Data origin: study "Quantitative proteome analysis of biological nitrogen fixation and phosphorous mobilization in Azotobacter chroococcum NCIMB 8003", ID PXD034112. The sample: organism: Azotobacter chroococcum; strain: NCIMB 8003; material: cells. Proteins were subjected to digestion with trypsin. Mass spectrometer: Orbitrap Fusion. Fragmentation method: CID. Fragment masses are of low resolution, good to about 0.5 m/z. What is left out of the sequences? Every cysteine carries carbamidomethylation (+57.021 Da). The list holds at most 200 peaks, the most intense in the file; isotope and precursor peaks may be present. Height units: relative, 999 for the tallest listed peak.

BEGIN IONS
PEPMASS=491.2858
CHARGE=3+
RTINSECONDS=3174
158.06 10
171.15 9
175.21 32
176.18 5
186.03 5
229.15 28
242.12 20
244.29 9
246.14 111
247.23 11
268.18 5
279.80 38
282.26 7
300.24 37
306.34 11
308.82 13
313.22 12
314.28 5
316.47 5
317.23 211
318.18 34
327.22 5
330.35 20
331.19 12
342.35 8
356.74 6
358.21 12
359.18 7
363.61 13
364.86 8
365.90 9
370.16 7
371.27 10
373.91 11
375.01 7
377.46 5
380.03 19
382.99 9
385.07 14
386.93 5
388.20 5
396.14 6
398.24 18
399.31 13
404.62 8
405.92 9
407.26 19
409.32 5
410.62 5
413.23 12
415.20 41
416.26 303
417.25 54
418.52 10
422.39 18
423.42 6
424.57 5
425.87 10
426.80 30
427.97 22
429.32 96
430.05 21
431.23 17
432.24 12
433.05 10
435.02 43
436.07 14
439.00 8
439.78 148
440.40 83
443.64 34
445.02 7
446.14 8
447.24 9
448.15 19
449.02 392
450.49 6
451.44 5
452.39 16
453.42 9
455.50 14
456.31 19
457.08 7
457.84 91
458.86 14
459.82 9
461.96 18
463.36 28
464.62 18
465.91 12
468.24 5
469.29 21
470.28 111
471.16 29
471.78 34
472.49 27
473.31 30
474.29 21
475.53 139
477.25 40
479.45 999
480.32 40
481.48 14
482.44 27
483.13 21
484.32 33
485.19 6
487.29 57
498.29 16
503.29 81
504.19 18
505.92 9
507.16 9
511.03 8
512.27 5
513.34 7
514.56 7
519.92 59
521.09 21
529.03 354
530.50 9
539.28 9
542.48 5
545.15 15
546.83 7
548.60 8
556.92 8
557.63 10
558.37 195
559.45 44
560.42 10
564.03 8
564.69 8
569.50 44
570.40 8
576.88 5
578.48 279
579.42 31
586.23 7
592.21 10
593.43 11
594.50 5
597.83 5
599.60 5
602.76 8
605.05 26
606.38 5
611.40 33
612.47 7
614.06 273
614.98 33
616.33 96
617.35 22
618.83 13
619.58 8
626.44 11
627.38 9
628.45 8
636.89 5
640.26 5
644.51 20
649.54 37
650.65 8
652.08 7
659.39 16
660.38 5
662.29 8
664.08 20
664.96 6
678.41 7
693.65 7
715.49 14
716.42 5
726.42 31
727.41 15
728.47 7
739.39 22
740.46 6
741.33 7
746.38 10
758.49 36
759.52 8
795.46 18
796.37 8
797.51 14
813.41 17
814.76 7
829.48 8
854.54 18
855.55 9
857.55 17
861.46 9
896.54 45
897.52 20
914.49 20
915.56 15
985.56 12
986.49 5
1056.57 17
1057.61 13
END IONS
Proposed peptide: RLDILDSTAAVAAR
Reliability: 0.99
Mods: none | Monoisotopic mass: 1470.8154 Da | Share of listed intensity explained: 40% | Backbone bonds with an ion: 9 of 13 | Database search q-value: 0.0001 | Observed mass: 1470.836 Da | Residues whose order the peaks leave open: R1-L5
Marked peaks: 175.21 [y1+] | 246.14 [y2+] | 317.23 [y3+] | 416.26 [y4+] | 487.29 [y5+] | 558.37 [y6+] | 330.35 [y7++] | 611.40 [b5+] | 726.42 [b6+] | 914.49 [b8+] | 457.84 [b8++] | 529.03 [b10++] | 578.48 [b11++] | 614.06 [b12++] | 229.15 [y2-NH3+] | 469.29 [y5-H2O+] | 449.02 [b8-H2O++] | 470.28 [y5-NH3+ or a4+] | 417.25 [y4+ iso1] | 559.45 [y6+ iso1] | 612.47 [b5+ iso1] | 727.41 [b6+ iso1] | 915.56 [b8+ iso1]